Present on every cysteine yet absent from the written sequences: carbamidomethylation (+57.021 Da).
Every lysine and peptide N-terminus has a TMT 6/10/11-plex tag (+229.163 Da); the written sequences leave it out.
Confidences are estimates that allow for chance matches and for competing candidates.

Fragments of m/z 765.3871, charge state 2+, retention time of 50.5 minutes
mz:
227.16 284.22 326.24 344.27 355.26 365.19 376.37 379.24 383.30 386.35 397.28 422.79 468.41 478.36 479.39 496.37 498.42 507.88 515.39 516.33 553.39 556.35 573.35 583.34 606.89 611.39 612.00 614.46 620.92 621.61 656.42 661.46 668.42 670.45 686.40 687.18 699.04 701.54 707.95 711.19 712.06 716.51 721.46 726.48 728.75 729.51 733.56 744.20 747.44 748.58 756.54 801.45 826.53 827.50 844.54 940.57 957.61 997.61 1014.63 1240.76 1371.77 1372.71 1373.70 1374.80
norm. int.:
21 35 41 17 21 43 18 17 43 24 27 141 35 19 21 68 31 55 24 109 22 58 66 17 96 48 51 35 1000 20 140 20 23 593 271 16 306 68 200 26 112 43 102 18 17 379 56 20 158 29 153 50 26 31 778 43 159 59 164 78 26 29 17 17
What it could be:
- REVDDLGPEVGD [98%]
Monoisotopic mass: 1528.7572 Da | Precursor error: +1.6 ppm | Intensity explained: 69% | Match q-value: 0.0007 | Source protein: ATP-dependent RNA helicase DHX15 (DHX15, O43143) | Location: 371-382 | Species: Homo sapiens
Peak annotations: 386.35 b1, 479.39 b6 2+, 498.42 b2-NH3, 515.39 b2, 516.33 y5, 573.35 y6, 614.46 b3, 620.92 b9 2+, 668.42 y7-H2O, 670.45 b10 2+, 686.40 y7, 699.04 b11 2+, 701.54 a4, 729.51 b4, 756.54 parent-H2O 2+, 801.45 y8, 826.53 b5-H2O, 827.50 b5-NH3, 844.54 b5, 940.57 b6-NH3, 957.61 b6, 1014.63 b7, 1240.76 b9

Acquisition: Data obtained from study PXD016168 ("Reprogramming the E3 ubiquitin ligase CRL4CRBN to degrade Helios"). Species: Homo sapiens. Experimental condition: run type: fraction series; strain: Jurkat; material: cells; health: T-cell acute lymphoblastic leukemia cell line; time: 4 hours; tmt channels: vehicle (DMSO) x3, ALV1 1 µM, ALV2 1 µM; fraction: 18. enzyme=trypsin. Recorded with CID fragmentation (instrument: Orbitrap Fusion Lumos). MS2 resolution: low (0.5 m/z tolerance).